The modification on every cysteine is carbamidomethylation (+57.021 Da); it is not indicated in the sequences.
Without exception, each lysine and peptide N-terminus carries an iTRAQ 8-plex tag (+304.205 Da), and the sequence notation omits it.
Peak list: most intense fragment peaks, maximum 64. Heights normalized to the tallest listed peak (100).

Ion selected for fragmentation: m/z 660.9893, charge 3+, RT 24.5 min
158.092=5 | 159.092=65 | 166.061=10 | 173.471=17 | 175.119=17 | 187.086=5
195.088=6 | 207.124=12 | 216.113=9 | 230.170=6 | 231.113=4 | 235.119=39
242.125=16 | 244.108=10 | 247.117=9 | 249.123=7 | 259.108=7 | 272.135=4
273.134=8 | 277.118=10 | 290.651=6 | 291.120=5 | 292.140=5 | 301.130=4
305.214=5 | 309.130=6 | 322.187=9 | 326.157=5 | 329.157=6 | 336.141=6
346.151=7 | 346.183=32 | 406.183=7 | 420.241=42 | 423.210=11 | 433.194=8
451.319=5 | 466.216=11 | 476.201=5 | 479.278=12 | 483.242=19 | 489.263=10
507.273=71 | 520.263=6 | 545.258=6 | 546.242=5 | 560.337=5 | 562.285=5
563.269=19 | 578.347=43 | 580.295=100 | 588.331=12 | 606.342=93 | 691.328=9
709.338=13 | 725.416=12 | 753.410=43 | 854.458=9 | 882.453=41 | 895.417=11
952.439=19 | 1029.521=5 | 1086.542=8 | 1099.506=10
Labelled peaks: [(158.092, "y(1)-NH3+"), (159.092, "immonium W"), (175.119, "y(1)+"), (195.088, "internal HG"), (207.124, "internal PH-CO"), (216.113, "internal GW-CO"), (235.119, "internal PH"), (242.125, "y(4)++"), (244.108, "internal GW"), (249.123, "internal FE-CO"), (259.108, "internal FE-H2O"), (272.135, "y(2)-NH3+"), (277.118, "internal FE"), (290.651, "y(5)++"), (292.140, "internal PHG"), (305.214, "cleaved tag"), (309.130, "internal HGN"), (329.157, "y(3)-NH3+"), (346.183, "y(3)+"), (406.183, "internal PHGN"), (420.241, "b(1)+"), (466.216, "y(4)-NH3+"), (479.278, "a(2)+"), (483.242, "y(4)+"), (489.263, "b(2)-H2O+"), (507.273, "b(2)+"), (563.269, "y(5)-NH3+"), (578.347, "a(3)+"), (580.295, "y(5)+"), (588.331, "b(3)-H2O+"), (606.342, "b(3)+"), (691.328, "y(6)-H2O+"), (709.338, "y(6)+"), (725.416, "a(4)+"), (753.410, "b(4)+"), (854.458, "a(5)+"), (882.453, "b(5)+"), (895.417, "y(7)+"), (952.439, "y(8)+"), (1029.521, "b(6)+"), (1086.542, "b(7)+"), (1099.506, "y(9)+")]
Candidate peptides:
1. DSVFEFGWEPHGNR, 0.99
Chemical formula: C83[13C]7H125N24[15N]O26
Monoisotopic mass: 1979.9433 Da
Bond coverage: 12 of 13
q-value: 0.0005
Precursor neutral mass: 1979.946 Da
Residues whose order the peaks leave open: G12-N13

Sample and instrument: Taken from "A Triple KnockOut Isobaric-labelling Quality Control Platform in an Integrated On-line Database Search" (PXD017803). Sample organism: Saccharomyces cerevisiae. Proteins were proteolysed with trypsin. Ion dissociation was performed by HCD.